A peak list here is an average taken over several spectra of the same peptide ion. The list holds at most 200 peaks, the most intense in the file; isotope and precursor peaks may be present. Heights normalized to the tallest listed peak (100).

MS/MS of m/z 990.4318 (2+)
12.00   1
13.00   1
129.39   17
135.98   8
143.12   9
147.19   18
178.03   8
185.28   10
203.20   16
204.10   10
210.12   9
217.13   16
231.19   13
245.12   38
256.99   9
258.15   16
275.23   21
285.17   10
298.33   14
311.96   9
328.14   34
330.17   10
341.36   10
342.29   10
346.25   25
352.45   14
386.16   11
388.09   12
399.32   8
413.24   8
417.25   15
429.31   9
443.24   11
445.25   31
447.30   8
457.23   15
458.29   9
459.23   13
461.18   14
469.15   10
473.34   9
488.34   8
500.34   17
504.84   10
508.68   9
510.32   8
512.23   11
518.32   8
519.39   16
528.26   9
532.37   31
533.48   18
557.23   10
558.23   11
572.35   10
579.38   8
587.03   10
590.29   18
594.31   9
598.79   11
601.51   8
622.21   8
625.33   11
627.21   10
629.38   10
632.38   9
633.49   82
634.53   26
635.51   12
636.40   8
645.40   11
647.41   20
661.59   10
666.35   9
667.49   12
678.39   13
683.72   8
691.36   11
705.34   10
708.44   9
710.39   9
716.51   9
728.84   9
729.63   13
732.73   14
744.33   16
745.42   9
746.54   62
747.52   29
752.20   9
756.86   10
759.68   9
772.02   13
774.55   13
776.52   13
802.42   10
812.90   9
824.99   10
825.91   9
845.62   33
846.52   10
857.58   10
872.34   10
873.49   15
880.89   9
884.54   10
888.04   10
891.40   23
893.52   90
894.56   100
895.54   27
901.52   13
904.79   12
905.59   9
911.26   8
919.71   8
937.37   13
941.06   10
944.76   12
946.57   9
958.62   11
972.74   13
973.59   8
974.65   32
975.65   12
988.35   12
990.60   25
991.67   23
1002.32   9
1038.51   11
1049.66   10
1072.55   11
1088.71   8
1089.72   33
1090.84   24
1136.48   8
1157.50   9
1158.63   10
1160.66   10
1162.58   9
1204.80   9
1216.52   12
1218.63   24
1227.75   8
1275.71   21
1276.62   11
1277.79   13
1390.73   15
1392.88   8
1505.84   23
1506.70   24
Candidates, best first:
- DETEDDGEDEVITSGLQK (99%)
Modifications: none | Formula: C79H126N20O39 | Calculated mass: 1978.8491 Da | Order not fixed by the main ion series: D1-E2, G15-L16
Assignments: 147.19 -> y1, 217.13 -> a2, 245.12 -> b2, 275.23 -> y2, 328.14 -> b3-H2O, 346.25 -> b3, 445.25 -> y4, 447.30 -> a4, 457.23 -> b4-H2O, 532.37 -> y5, 572.35 -> b5-H2O, 590.29 -> b5, 633.49 -> y6, 634.53 -> y6 13C, 705.34 -> b6, 744.33 -> b7-H2O, 745.42 -> b7-H2O 13C, 746.54 -> y7, 747.52 -> y7 13C, 845.62 -> y8, 846.52 -> y8 13C, 891.40 -> b8, 974.65 -> y9, 975.65 -> y9 13C, 988.35 -> b9-H2O, 1089.72 -> y10, 1090.84 -> y10 13C, 1216.52 -> b11-H2O, 1218.63 -> y11, 1275.71 -> y12, 1276.62 -> y12 13C, 1390.73 -> y13, 1505.84 -> y14, 1506.70 -> y14 13C

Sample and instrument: Sample origin: Zea mays. Precursor fragmentation: HCD. Expect fragment mass errors of up to 0.5 m/z.